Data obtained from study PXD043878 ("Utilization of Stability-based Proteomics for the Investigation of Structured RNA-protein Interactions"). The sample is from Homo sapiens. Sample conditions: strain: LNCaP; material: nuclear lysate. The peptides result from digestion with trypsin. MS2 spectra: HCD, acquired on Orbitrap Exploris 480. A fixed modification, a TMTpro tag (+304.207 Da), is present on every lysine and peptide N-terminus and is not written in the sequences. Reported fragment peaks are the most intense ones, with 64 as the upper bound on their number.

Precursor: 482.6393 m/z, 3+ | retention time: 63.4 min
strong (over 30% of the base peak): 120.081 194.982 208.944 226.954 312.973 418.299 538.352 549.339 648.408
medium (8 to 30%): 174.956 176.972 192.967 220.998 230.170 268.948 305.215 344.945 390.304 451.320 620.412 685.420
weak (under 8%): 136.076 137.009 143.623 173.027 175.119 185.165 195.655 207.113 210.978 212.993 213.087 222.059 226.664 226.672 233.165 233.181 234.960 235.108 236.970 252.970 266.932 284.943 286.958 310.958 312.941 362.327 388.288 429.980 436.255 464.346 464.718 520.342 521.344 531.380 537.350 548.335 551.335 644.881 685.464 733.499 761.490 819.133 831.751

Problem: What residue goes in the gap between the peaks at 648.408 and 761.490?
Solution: For a gap of 113.082, the match is leucine or isoleucine (L/I), with residue mass 113.084.

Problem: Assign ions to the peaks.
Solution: immonium F (120.081), internal-FS-CO (207.113), internal-FS (235.108), tag ion (305.215), a1 (390.304), b1 (418.299), y1 (451.320), y2-H2O (520.342), a2 (521.344), y2 (538.352), b2 (549.339), a3 (620.412), b3 (648.408), y3 (685.420), a4 (733.499), b4 (761.490)

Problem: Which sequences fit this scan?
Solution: LMVIFSK
Est. probability: 0.99

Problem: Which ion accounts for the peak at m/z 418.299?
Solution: That's b1 at m/z 418.299, in other words the first residue (L), charge 1+.

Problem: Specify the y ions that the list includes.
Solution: y1, y2 and y3.

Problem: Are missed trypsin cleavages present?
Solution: Missed sites: 0.

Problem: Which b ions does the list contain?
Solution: b1, b2, b3 and b4.